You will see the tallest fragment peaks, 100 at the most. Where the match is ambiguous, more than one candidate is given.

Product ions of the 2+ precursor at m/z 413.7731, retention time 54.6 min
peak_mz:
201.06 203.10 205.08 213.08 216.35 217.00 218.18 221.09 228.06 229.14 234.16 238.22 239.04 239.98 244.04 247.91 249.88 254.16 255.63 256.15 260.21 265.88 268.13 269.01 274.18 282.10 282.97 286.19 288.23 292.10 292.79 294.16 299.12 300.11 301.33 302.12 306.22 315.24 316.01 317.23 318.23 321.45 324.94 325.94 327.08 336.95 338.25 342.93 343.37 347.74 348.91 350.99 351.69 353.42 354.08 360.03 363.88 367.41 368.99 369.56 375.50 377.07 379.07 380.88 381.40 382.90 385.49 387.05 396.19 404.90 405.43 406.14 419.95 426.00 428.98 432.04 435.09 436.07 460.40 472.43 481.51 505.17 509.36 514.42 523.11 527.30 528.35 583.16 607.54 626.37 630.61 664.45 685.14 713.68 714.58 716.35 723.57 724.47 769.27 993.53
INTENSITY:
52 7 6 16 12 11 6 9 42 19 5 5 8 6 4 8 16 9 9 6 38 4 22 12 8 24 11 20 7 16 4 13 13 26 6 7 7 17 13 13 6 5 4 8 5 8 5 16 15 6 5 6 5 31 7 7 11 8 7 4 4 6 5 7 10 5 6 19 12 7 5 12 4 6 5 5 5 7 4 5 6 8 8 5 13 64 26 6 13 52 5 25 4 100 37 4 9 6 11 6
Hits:
1. LSVLPGLK - 0.90
PTMs: none; Elemental formula: C39H71N9O10; Explained intensity: 25%; Precursor neutral mass: 825.532 Da; Residues the ladder does not order: L1-S2, L4-P5, L7-K8
Fragment ions: b2 201.06, y2 260.21, b3-H2O 282.10, y3-H2O 299.12, b3 300.11, y3 317.23, y5 527.30, y5 iso1 528.35, y6 626.37

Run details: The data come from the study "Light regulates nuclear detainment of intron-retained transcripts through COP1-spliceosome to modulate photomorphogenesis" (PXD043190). Sample organism: Arabidopsis thaliana. Proteolytic enzyme: trypsin. Which instrument and fragmentation? Orbitrap Fusion and HCD. Fragment m/z values are accurate only to about 0.5.